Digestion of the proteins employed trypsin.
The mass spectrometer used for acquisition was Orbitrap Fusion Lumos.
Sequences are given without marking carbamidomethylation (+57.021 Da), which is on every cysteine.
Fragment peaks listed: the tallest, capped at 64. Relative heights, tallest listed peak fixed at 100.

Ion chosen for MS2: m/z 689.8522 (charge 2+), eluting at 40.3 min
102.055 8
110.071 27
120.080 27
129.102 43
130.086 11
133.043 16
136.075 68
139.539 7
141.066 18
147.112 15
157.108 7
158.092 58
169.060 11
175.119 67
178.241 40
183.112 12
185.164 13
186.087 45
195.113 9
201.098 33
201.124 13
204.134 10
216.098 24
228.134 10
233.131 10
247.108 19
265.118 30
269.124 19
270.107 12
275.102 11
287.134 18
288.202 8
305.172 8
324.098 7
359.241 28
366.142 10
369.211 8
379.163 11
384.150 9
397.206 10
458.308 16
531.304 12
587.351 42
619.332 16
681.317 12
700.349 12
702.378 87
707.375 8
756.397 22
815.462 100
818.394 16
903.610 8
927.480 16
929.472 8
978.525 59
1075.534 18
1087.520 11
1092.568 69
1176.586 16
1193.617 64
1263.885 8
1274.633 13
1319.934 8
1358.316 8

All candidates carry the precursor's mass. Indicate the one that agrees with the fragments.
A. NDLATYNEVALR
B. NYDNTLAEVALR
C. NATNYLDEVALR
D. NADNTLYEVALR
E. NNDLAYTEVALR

C (NATNYLDEVALR).

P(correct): 0.99
Matched peaks:
| m/z | ion |
|---|---|
| 102.055 | imm E |
| 136.075 | imm Y |
| 157.108 | y1-H2O |
| 158.092 | a2 |
| 169.060 | b2-NH3 |
| 175.119 | y1 |
| 186.087 | b2 |
| 216.098 | internal-TN |
| 269.124 | b3-H2O |
| 270.107 | b3-NH3 |
| 287.134 | b3 |
| 288.202 | y2 |
| 359.241 | y3 |
| 379.163 | internal-TNY |
| 384.150 | b4-NH3 |
| 458.308 | y4 |
| 587.351 | y5 |
| 702.378 | y6 |
| 815.462 | y7 |
| 978.525 | y8 |
| 1075.534 | y9-NH3 |
| 1092.568 | y9 |
| 1176.586 | y10-NH3 |
| 1193.617 | y10 |